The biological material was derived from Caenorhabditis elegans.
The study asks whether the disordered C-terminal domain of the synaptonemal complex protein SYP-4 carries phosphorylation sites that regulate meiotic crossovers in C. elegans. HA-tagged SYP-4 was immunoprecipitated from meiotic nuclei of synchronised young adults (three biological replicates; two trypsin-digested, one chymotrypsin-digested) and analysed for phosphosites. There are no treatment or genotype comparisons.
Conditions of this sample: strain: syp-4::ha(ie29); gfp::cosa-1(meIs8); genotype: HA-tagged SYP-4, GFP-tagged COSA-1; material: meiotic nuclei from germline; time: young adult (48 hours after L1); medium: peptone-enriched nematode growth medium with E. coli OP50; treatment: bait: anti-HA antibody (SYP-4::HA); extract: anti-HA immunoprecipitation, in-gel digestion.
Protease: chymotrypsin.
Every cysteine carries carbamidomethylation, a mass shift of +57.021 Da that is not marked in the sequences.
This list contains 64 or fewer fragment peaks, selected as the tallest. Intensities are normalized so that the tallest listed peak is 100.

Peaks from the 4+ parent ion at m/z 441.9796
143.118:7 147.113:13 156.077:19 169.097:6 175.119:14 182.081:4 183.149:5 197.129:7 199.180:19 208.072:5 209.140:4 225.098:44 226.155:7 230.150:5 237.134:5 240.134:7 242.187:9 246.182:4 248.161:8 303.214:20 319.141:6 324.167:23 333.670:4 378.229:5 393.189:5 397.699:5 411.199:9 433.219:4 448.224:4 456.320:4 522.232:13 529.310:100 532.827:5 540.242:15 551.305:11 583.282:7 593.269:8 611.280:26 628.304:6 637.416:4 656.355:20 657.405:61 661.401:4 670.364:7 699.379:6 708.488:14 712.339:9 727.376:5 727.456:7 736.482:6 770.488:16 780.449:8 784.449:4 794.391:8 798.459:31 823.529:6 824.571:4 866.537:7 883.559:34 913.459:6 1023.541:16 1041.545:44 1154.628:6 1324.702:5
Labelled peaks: 147.113: y(1) | 225.098: b(2) | 230.150: y(2)-H2O | 248.161: y(2) | 324.167: b(3) | 393.189: b(4)-H2O | 411.199: b(4) | 522.232: b(5)-H2O | 540.242: b(5) | 551.305: int(HREK) | 583.282: a(6) | 593.269: b(6)-H2O | 611.280: b(6) | 661.401: y(5) | 780.449: y(6)-H2O | 798.459: y(6) | 1023.541: y(9)-H2O | 1041.545: y(9) | 1154.628: y(10)
Top hit: SHVSEAIGADHREKTK
Certainty: 0.99
Chemical formula: C73H121N25O26; Mass error: -1.2 ppm; From protein: Dihydroorotate dehydrogenase (quinone), mitochondrial (dhod-1, O01815); Measured neutral mass: 1763.889 Da; Residues whose order the peaks leave open: S1-H2, G8-D10, R12-K14